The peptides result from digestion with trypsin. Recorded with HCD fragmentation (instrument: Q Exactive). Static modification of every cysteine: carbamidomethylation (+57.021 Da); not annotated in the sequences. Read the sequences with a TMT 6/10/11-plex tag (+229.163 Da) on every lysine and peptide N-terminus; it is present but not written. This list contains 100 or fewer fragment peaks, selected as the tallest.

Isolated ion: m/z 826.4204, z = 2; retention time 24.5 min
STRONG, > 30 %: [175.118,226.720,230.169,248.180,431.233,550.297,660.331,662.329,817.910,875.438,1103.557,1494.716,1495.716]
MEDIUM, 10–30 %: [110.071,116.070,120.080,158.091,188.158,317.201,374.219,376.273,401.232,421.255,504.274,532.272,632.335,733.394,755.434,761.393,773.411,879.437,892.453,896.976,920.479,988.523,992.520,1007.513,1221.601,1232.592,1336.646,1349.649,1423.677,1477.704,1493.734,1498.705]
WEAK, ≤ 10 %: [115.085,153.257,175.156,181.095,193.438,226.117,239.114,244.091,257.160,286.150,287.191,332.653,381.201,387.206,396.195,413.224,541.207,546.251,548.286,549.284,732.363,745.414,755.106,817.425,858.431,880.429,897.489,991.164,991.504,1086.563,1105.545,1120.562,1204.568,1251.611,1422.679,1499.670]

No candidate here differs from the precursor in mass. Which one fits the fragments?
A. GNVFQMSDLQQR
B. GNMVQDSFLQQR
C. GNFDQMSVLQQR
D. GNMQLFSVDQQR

Option D: GNMQLFSVDQQR. Tally of matched b and y ions: 8 for A, 10 for B, 9 for C and 18 for D.

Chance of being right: 99%
Peak annotations: {"120.080": "immonium F", "158.091": "y1-NH3", "175.118": "y1", "230.169": "intact tag", "286.150": "y2-NH3", "287.191": "b1", "401.232": "b2", "413.224": "y3-H2O", "431.233": "y3", "504.274": "a3", "532.272": "b3", "546.251": "y4", "632.335": "a4", "660.331": "b4", "732.363": "y6", "745.414": "a5", "773.411": "b5", "817.425": "p-H2O(2+)", "817.910": "p-NH3(2+)", "879.437": "y7", "880.429": "y7+i", "920.479": "b6", "992.520": "y8", "1007.513": "b7", "1103.557": "y9-NH3", "1120.562": "y9", "1204.568": "b9-NH3", "1221.601": "b9", "1251.611": "y10", "1349.649": "b10", "1477.704": "b11"}